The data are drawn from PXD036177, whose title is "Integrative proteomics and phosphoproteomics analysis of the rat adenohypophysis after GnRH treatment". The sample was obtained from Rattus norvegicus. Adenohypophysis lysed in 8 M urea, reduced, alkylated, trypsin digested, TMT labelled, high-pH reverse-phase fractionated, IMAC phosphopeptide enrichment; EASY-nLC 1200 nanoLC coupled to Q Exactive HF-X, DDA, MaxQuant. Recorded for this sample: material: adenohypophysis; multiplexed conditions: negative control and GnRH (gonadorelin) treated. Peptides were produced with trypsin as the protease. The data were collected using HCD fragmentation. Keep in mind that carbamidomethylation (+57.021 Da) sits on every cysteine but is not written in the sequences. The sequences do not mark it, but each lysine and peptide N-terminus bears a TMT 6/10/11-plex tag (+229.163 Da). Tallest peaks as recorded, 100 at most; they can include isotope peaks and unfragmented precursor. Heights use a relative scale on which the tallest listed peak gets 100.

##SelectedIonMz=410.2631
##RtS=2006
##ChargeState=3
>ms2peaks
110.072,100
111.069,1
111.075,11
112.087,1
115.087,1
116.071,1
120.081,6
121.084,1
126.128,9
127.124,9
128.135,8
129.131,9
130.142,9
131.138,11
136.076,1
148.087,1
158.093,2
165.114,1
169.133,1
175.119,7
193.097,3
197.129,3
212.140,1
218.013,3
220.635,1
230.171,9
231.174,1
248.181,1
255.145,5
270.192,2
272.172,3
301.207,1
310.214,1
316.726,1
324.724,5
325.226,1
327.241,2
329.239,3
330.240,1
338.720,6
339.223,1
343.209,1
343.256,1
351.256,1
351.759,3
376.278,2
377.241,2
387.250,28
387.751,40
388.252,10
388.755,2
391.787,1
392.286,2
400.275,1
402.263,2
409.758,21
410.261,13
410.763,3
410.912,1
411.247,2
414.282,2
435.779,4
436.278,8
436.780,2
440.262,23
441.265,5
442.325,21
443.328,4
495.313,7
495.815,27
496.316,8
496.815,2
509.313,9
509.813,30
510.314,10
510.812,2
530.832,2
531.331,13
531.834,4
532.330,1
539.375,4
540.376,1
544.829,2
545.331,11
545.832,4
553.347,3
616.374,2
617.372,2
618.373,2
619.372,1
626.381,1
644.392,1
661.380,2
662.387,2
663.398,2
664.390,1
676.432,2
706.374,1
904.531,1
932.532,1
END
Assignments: y1 (175.119), y2 (272.172), y3 (343.209), y4 (440.262), y4++ (220.635), y5 (553.347), b1 (329.239), b2 (442.325), b3 (539.375), b4 (676.432), b4++ (338.720), y1-NH3 (158.093), y2-NH3 (255.145), p+++ (410.261), immonium H (110.072), immonium R-NH3 (112.087), cleaved tag (230.171), reporter (126.128), reporter (127.124), reporter (128.135), reporter (129.131), reporter (130.142), reporter (131.138), immonium H isotope (111.075), cleaved tag isotope (231.174), b1 isotope (330.240), b4++ isotope (339.223), y4 isotope (441.265), b2 isotope (443.328), b3 isotope (540.376)
Top candidate: VIPHLPAPR, secure, 99%
Mods: only the fixed ones
Formula: C55[13C]4H98N15[15N]O12
Share of listed intensity explained: 47%
Backbone bonds with an ion: 8 of 8
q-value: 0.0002
Precursor neutral mass: 1227.767 Da
Stretches of unproven order: none